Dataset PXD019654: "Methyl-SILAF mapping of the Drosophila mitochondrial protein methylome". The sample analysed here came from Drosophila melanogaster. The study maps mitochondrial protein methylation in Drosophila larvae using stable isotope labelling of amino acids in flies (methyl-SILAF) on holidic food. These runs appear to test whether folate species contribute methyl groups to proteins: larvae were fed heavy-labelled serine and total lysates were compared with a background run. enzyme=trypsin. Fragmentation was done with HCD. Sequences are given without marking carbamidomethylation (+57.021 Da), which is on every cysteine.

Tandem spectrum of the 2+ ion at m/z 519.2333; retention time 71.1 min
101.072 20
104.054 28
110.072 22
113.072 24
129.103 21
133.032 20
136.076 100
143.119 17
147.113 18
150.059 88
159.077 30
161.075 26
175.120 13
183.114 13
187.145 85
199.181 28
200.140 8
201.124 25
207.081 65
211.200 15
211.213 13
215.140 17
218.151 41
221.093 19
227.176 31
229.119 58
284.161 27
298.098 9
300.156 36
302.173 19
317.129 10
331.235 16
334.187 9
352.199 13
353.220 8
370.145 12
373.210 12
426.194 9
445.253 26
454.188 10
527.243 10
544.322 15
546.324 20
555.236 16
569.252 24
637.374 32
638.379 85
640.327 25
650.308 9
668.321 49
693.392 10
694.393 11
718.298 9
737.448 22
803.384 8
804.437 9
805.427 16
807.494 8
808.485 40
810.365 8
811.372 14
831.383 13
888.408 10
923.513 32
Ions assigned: 136.076 = immonium Y | 150.059 = y1 | 187.145 = a2 | 207.081 = y2 | 668.321 = b6 | 104.054 = immonium M | 640.327 = a6 | 569.252 = b5 | 110.072 = immonium H | 215.140 = b2 | 352.199 = b3 | 831.383 = b7 | 370.145 = y3 | 454.188 = internal-HCGV | 888.408 = b8 | 317.129 = internal-CGV | 334.187 = b3-H2O | 650.308 = b6-H2O
Interpretation: ITHCGVYGM (confidence 0.99)
Precursor mass error: +4.8 ppm | Share of listed intensity explained: 38% | Backbone bonds with an ion: 6 of 8 | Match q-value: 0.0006 | Cleavage: one end was not made by the enzyme